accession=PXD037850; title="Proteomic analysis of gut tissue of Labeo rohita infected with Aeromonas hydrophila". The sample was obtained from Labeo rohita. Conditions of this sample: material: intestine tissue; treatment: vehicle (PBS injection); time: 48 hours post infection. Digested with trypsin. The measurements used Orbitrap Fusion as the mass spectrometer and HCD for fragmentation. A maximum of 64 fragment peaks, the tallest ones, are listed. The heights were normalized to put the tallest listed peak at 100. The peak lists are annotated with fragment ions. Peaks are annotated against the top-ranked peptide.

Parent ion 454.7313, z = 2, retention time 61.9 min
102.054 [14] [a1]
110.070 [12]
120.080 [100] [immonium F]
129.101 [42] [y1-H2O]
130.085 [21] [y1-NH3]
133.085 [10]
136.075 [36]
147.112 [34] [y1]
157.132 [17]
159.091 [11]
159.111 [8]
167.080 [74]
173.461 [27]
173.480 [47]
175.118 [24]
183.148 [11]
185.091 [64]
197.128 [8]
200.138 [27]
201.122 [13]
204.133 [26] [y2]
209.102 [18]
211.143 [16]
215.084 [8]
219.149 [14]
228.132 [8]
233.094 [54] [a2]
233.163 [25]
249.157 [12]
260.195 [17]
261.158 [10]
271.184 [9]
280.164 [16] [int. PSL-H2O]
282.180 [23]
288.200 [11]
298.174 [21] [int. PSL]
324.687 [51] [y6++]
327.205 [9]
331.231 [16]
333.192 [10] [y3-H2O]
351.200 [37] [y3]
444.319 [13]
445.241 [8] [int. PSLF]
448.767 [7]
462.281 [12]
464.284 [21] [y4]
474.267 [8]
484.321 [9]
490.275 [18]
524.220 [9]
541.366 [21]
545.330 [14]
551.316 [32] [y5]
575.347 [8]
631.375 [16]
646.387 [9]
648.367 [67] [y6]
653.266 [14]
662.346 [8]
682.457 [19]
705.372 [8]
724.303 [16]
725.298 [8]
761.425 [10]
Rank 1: EMPSLFGK [confident, 99%]
Modified residues: none
Calculated monoisotopic mass: 907.4473 Da
Mass error: +0.8 ppm
Backbone bonds with an ion: 6 of 7
Stretches of unproven order: E1-M2
Likely also present: AHWEEAVPLALK/3 at m/z 455.25, with 209.102 b2; 260.195 y2; 331.231 y3; 524.220 b4; 541.366 y5; 653.266 b5; 724.303 b6